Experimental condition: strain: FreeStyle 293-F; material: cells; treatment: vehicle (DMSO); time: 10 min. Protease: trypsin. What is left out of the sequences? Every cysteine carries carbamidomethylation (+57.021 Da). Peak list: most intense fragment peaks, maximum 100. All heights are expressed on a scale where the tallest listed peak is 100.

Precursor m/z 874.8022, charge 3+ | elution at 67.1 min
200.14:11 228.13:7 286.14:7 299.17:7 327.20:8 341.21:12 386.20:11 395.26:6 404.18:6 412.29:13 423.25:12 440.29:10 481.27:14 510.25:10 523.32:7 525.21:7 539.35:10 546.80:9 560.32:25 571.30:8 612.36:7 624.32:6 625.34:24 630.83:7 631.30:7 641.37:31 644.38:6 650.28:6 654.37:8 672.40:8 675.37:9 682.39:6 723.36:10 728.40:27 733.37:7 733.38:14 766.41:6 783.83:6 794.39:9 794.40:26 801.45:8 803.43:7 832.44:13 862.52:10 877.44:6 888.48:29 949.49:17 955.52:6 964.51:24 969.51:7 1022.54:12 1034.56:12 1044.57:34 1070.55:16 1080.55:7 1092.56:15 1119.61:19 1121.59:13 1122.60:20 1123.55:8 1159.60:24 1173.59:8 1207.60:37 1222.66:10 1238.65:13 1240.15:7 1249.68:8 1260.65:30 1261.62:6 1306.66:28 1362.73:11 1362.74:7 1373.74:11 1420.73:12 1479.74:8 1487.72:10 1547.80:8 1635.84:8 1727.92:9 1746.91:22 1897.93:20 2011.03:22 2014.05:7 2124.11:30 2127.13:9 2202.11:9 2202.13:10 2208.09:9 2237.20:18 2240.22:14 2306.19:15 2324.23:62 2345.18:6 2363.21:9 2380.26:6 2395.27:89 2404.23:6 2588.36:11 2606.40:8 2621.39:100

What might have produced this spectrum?
NLASLLLHCVQLTDGVSQIHYIK (99%)

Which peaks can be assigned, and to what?
- 200.14: a2
- 228.13: b2
- 299.17: b3
- 386.20: b4
- 423.25: y3
- 481.27: b5-H2O
- 510.25: int LHCV
- 560.32: y4
- 571.30: y10-H2O^2
- 612.36: b6
- 625.34: b11^2
- 630.83: y11^2
- 801.45: y6
- 862.52: b8
- 888.48: y7
- 949.49: y16^2
- 1022.54: b9
- 1044.57: y9
- 1121.59: b10
- 1159.60: y10
- 1173.59: b21-NH3^2
- 1238.65: b22^2
- 1249.68: b11
- 1260.65: y11
- 1362.74: b12
- 1373.74: y12
- 1635.84: b15
- 1897.93: y16
- 2011.03: y17
- 2124.11: y18
- 2237.20: y19
- 2306.19: y20-H2O
- 2324.23: y20
- 2345.18: b21-H2O
- 2363.21: b21
- 2395.27: y21